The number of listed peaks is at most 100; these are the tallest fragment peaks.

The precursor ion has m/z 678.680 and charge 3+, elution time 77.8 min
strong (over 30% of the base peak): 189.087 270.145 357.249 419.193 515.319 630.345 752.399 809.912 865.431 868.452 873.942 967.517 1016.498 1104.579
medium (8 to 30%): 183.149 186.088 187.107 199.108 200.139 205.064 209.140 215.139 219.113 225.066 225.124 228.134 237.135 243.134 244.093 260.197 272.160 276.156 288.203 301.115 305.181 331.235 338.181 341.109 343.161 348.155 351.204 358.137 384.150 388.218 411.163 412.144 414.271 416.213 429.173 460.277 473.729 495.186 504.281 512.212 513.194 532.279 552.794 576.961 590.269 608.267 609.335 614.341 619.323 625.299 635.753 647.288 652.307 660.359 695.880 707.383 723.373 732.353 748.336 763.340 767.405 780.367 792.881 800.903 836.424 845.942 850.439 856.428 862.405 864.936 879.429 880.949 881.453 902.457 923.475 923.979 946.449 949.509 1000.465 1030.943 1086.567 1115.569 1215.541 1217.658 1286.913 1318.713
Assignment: TSVQDNATLHVTHDTGPLK
Chance of being right: 99%
Chemical formula: C86H140N26O31; Calculated monoisotopic mass: 2033.0178 Da; Share of listed intensity explained: 58%; Bond coverage: 15 of 18; Residues whose order the peaks leave open: T1-S2, N6-A7, L18-K19
Ions assigned: 186.088 -> internal-NA, 187.107 -> internal-SV, 189.087 -> b2, 200.139 -> internal-VQ-CO, 209.140 -> internal-HV-CO, 215.139 -> internal-TL, 228.134 -> internal-VQ, 237.135 -> internal-HV, 244.093 -> internal-QD, 260.197 -> y2, 270.145 -> b3-H2O, 301.115 -> internal-DNA, 338.181 -> internal-HVT, 343.161 -> internal-VQD, 357.249 -> y3, 358.137 -> internal-QDN, 388.218 -> a4, 411.163 -> internal-HDTG, 414.271 -> y4, 416.213 -> b4, 429.173 -> internal-QDNA, 515.319 -> y5, 552.794 -> y10^2, 609.335 -> y11^2, 630.345 -> y6, 752.399 -> y14^2, 767.405 -> y7, 800.903 -> y15-H2O^2, 809.912 -> y15^2, 850.439 -> y8-H2O, 864.936 -> y16-H2O^2, 865.431 -> y16-NH3^2, 868.452 -> y8, 873.942 -> y16^2, 923.475 -> y17^2, 923.979 -> y17^2+i, 949.509 -> y9-H2O, 967.517 -> y9, 1086.567 -> y10-H2O, 1104.579 -> y10, 1217.658 -> y11, 1318.713 -> y12

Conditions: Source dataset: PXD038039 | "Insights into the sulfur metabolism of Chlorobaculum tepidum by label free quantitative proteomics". Sample from Chlorobaculum tepidum TLS. The sample: material: whole cell lysate; time: 40 hours post incubation. enzyme=trypsin. Fragment ions were generated by HCD.